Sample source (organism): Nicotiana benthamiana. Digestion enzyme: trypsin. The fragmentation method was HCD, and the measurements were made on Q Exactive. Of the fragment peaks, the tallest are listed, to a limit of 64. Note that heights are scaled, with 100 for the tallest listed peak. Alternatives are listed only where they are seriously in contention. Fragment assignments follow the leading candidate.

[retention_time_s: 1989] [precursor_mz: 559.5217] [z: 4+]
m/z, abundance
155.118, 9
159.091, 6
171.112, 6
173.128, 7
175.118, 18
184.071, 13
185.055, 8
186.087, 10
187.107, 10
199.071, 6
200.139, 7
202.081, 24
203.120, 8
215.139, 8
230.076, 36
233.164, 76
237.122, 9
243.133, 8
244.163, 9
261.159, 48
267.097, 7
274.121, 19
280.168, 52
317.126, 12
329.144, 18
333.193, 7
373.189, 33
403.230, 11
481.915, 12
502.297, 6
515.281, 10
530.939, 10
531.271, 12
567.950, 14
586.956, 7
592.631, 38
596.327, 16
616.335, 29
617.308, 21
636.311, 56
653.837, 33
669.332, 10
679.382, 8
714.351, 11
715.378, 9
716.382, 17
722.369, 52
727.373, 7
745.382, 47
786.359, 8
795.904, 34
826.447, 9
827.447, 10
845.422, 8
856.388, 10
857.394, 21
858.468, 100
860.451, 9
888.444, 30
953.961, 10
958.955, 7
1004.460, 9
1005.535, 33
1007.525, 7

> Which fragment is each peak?
y1 +R (175.118), y4²⁺ +VRE (280.168), y8 (1007.525), y10²⁺ +AL (596.327), y11²⁺ +D (653.837), y12²⁺ +H (722.369), y12³⁺ (481.915), y13²⁺ +F (795.904), y13³⁺ (530.939), y15²⁺ +GQ (888.444), y15³⁺ (592.631), y16²⁺ +M (953.961), y16³⁺ (636.311), y17³⁺ +V (669.332), b2 +ND (230.076), b3 +V (329.144), y6-NH3 (714.351), y7-H2O (826.447), a2 (202.081), internal LG (171.112), internal GQ (186.087), internal MGQ (317.126), y13³⁺ M+1 (531.271), y7-H2O M+1 (827.447)

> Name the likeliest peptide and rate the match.
NDVMGQFHDALYLGDVRER
Confidence: secure, 99%
Competing matches: nothing close

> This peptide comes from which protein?
Coatomer subunit alpha (LOC104238264, A0A1U7XVB3, Nicotiana sylvestris), residues 729 to 747 (not unique: other genes encoding it, 1).

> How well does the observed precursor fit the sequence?
The m/z calculates to 559.5207, so the error is +1.7 ppm.

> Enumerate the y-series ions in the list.
y1, y4, y8, y10, y11, y12, y13, y15, y16 and y17.